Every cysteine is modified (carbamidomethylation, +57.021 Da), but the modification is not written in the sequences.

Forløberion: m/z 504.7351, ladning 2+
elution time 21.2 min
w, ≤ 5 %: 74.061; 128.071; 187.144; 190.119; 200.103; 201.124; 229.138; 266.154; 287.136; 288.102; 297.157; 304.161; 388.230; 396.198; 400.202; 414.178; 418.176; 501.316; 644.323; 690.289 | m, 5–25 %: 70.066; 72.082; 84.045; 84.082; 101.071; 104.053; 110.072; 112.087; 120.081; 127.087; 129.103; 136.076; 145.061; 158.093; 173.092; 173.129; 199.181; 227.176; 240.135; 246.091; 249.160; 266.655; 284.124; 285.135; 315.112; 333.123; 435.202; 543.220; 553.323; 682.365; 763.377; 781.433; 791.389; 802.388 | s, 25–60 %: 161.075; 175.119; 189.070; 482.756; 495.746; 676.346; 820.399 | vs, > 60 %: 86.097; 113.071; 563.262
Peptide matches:
  GMGSIGAMER [very strong, 99%]
Mods: none
Formula: C39H69N13O14S2
Theoretical neutral mass: 1007.4528 Da
Share of listed intensity explained: 51%
Backbone bonds with an ion: 7 of 9
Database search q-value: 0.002
Organism: Candidatus Nitrospira
Stretches of unproven order: G1-M2, G6-A7
Peak assignments:
84.045 → imm E-H2O
86.097 → imm L/I
104.053 → imm M
112.087 → imm R-NH3
145.061 → internal-GS
158.093 → y(1)-NH3
161.075 → a(2)
173.129 → internal-SI-CO
175.119 → y(1)
189.070 → b(2)
201.124 → internal-SI
246.091 → b(3)
287.136 → y(2)-NH3
304.161 → y(2)
315.112 → b(4)-H2O
333.123 → b(4)
418.176 → y(3)-NH3
435.202 → y(3)
563.262 → y(5)
676.346 → y(6)
763.377 → y(7)
802.388 → y(8)-H2O
820.399 → y(8)

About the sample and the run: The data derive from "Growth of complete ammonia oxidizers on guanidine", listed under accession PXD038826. The sample comes from Candidatus Nitrospira inopinata. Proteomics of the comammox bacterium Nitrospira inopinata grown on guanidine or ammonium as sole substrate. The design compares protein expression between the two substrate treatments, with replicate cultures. Protease: trypsin. Acquisition details: instrument Q Exactive HF, fragmentation HCD.